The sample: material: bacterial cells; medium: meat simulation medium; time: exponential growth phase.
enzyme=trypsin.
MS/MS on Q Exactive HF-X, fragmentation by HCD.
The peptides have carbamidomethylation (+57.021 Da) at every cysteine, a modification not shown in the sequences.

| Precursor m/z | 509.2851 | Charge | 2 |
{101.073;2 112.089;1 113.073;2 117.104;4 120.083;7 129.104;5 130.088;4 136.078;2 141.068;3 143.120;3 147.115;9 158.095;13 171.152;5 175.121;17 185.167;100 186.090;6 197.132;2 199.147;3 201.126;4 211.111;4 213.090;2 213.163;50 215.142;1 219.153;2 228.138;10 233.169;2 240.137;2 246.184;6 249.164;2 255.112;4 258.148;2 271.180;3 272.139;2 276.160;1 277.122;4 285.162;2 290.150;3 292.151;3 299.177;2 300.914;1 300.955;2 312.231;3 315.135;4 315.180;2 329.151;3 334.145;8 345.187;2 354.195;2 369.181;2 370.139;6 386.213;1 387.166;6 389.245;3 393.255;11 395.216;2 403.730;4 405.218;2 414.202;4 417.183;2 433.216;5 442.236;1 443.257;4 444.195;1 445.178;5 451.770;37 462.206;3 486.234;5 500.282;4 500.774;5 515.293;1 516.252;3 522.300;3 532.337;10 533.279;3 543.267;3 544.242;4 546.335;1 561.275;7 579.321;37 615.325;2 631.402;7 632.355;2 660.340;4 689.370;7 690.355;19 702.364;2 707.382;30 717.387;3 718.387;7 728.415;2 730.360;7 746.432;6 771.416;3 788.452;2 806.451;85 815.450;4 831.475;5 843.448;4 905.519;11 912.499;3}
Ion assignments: 175.121 y1 +R, 532.337 y4 +PFL, 631.402 y5 +V, 746.432 y6 +D, 451.770 y7(2+) +R, 272.139 b2 +DR, 387.166 b3 +D, 486.234 b4 +V, 292.151 b5(2+) +P, 730.360 b6 +F, 843.448 b7 +L, 158.095 y1-NH3, 271.180 y2-NH3, 728.415 y6-H2O, 443.257 y7-NH3(2+), 255.112 b2-NH3, 370.139 b3-NH3, 702.364 a6, 815.450 a7, 500.282 parent-H2O(2+), 500.774 parent-NH3(2+), 112.089 Imm-R-NH3, 120.083 Imm-F
Proposed peptide: DRDVPFLR
Confidence: firm, 99%
Modified residues: none | Elemental formula: C45H72N14O13 | Theoretical neutral mass: 1016.5403 Da | Matched intensity: 22% | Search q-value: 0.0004 | Protein match: Cell division ATP-binding protein FtsE (ftsE, A0A2R7ZY26) | Location: 71-78 | Order taken from the database: none
Likely co-fragmented peptide: LVVQGEFVK, charge 2, m/z 509.81; its peaks: 147.115 y1, 213.163 b2, 246.184 y2, 312.231 b3, 393.255 y3, 522.300 y4, 579.321 y5, 707.382 y6, 806.451 y7, 905.519 y8